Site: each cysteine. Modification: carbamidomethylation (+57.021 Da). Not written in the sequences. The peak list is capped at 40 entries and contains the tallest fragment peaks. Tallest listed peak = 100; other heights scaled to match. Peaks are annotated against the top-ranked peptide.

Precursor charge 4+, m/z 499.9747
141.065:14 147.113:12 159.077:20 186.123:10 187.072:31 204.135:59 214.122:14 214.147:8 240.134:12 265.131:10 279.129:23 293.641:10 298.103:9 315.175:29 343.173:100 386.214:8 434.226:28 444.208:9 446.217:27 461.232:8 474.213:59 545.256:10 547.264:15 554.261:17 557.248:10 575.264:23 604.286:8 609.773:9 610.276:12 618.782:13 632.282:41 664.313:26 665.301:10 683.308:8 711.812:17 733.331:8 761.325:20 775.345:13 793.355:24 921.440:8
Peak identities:
| m/z | ion |
|---|---|
| 147.113 | y1 +K |
| 204.135 | y2 +G |
| 434.226 | y4 +TE |
| 664.313 | y6 +TE |
| 793.355 | y7 +E |
| 921.440 | y8 +K |
| 461.232 | y8²⁺ |
| 554.261 | y10²⁺ +GE |
| 618.782 | y11²⁺ +E |
| 683.308 | y12²⁺ +E |
| 711.812 | y13²⁺ +G |
| 343.173 | b3 +RGE |
| 474.213 | b4 +M |
| 575.264 | b5 +T |
| 632.282 | b6 +G |
| 761.325 | b7 +E |
| 186.123 | y2-H2O |
| 545.256 | y5-H2O |
| 775.345 | y7-H2O |
| 609.773 | y11-H2O²⁺ |
| 610.276 | y11-NH3²⁺ |
| 557.248 | b5-H2O |
| 279.129 | b5-H2O²⁺ |
| 315.175 | a3 |
| 446.217 | a4 |
| 547.264 | a5 |
| 604.286 | a6 |
| 733.331 | a7 |
| 141.065 | int(TG-H2O) |
| 159.077 | int(TG) |
| 187.072 | int(GE) |
| 444.208 | int(EGEK) |
Plausible peptides:
1. RGEMTGEEGEKETETEGK (confident)
Error: +0.3 ppm
Bonds covered: 12 of 17
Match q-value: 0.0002
Source protein: Sodium/potassium/calcium exchanger 1 (Slc24a1, Q91WD8)
Protein positions: 719-736
Observed mass: 1995.870 Da
Residues the ladder does not order: R1-E3, G9-E10, T13-E14, T15-E16

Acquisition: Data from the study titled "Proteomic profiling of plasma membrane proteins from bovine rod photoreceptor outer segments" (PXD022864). The study's record names Bos taurus and Mus musculus. Experimental condition: material: retina serial section; section number: 2. Protease: trypsin. Spectra from Q Exactive HF, fragmentation method HCD.